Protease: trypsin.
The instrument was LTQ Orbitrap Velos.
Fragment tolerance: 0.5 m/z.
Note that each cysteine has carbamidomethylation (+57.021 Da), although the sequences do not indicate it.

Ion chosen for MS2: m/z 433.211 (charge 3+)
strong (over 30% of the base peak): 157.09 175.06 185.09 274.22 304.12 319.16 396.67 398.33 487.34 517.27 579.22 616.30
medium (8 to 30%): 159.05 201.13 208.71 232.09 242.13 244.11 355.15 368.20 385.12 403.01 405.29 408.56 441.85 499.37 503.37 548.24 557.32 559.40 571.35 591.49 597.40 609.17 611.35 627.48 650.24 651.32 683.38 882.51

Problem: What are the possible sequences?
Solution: {"SPSSHSVEAPSGR": "secure, 99%"}

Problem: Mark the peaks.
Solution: y1 (175.06), y2 (232.09), y3 (319.16), y4^2 (208.71), y5 (487.34), y6 (616.30), y11^2 (557.32), b2 (185.09), b9 (882.51), b9^2 (441.85), y11-H2O^2 (548.24), a2 or y1-H2O (157.09), a3 or y5^2 (244.11)

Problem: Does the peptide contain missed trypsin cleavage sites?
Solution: Zero.